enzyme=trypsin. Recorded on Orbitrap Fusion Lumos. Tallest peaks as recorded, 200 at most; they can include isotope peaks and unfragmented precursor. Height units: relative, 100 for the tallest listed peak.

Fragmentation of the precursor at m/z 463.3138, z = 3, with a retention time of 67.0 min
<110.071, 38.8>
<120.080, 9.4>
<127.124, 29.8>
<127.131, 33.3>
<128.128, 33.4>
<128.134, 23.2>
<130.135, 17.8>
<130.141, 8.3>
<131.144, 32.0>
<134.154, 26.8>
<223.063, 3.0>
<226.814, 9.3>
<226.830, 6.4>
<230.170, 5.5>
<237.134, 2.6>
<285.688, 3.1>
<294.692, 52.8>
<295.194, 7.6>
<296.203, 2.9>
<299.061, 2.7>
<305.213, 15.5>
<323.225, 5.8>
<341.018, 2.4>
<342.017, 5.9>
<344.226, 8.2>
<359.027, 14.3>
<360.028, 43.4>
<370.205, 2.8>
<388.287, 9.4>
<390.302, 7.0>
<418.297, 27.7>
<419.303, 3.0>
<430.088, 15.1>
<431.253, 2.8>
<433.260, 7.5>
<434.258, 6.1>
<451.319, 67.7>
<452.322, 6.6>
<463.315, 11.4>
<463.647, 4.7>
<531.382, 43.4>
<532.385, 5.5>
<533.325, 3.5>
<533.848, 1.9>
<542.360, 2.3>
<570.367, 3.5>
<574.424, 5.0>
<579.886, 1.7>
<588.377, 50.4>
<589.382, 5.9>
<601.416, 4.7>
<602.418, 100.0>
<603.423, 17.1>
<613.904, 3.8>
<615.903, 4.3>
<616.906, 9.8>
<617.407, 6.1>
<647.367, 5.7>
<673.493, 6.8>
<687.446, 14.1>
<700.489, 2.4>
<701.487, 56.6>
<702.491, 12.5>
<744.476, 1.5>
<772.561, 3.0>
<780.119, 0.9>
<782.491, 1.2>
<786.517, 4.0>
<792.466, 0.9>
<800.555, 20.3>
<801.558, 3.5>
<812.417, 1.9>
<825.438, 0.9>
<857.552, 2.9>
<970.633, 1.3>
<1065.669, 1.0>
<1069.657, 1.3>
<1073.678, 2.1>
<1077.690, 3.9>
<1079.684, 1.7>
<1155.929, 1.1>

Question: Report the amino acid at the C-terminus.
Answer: K (lysine).

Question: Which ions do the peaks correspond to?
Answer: y1 +K[+304.2071] 451.319; y2 +H 588.377; y2++ 294.692; y3 +V 687.446; y3++ 344.226; y4 +V 786.517; y5 +A 857.552; y6 +L 970.633; b1 +[+304.2071]-L 418.297; b2 +L 531.382; b3 +A 602.418; b4 +V 701.487; b5 +V 800.555; y2-H2O 570.367; a1 390.302; a3 574.424; a4 673.493; a5 772.561; precursor+++ 463.315; internal-VH 237.134; immonium H 110.071; cleaved tag 305.213; reporter ion 127.124; reporter ion 127.131; reporter ion 128.128; reporter ion 128.134; reporter ion 130.135; reporter ion 130.141; reporter ion 131.144; reporter ion 134.154; y2++ iso1 295.194; b1 iso1 419.303; y1 iso1 452.322; precursor+++ iso1 463.647; b2 iso1 532.385; y2 iso1 589.382; b3 iso1 603.423; b4 iso1 702.491; b5 iso1 801.558

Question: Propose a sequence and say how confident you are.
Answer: [+304.2071]-LLAVVHK[+304.2071]
P(correct): 0.99
Other contenders: -

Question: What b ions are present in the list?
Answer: b1, b2, b3, b4 and b5.

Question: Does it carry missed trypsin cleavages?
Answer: None present.